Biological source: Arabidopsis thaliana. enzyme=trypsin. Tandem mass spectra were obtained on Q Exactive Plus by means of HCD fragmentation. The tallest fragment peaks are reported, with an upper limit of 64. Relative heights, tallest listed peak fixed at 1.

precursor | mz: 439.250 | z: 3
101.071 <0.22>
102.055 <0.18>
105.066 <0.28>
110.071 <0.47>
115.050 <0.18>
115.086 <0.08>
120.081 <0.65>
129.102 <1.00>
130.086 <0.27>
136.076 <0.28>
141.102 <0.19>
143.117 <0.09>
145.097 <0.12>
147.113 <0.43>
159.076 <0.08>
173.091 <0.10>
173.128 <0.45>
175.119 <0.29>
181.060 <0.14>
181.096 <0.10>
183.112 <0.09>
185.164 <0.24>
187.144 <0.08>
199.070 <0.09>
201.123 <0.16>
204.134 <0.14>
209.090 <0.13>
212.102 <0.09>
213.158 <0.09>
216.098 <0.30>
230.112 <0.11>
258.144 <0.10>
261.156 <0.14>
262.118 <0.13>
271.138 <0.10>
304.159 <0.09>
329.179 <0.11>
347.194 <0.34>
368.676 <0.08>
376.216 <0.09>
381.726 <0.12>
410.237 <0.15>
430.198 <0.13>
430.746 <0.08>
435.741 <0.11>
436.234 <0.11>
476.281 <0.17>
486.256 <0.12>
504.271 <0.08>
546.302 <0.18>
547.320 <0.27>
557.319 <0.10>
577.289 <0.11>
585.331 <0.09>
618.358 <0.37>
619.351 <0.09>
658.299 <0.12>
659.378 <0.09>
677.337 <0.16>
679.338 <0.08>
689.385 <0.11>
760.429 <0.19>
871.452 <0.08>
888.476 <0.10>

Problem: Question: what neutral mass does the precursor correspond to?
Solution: 1314.728 Da; that is (m/z − 1.00728) times 3.

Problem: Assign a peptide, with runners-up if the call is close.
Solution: SQLVQAAK[+114.0429]TQK (confidence 99%)

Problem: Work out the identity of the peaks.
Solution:
- immonium Q, 101.071
- y1-H2O+, 129.102
- y1-NH3+, 130.086
- y1+, 147.113
- b2-NH3+, 199.070
- b2+, 216.098
- y2-NH3+, 258.144
- internal QAA, 271.138
- b3+, 329.179
- y3+, 376.216
- b4-H2O+, 410.237
- y7-H2O++, 435.741
- y7-NH3++, 436.234
- y4+, 618.358
- y5+, 689.385
- y6+, 760.429
- y7-NH3+, 871.452
- y7+, 888.476

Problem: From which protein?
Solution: Syntaxin-22 (SYP22, P93654), residues 232 to 242; number of other genes with the same peptide: 2.

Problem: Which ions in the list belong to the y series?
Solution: y1, y3, y4, y5, y6 and y7.